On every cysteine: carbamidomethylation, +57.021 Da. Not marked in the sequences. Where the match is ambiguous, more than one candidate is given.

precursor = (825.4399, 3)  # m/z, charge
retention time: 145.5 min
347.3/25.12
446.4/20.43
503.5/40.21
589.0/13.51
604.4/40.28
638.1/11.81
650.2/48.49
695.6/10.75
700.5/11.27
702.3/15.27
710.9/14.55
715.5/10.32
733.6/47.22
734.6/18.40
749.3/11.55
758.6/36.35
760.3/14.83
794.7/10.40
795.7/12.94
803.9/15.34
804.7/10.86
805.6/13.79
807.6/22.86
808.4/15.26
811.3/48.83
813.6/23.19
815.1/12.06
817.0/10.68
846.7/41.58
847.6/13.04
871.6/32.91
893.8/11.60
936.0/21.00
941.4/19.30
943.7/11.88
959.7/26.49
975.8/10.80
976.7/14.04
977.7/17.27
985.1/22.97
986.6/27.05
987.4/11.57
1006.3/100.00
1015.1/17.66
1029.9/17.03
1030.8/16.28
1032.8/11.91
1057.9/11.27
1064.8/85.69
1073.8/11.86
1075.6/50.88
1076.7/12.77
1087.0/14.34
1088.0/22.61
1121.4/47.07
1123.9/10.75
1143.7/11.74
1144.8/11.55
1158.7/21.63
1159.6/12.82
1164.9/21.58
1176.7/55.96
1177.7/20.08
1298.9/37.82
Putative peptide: unassigned
Precursor neutral mass: 2473.298 Da

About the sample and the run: Taxon: Bacillus subtilis subsp. subtilis str. 168. Protease used: trypsin. Ion dissociation was performed by CID. Fragment m/z values are accurate only to about 0.5.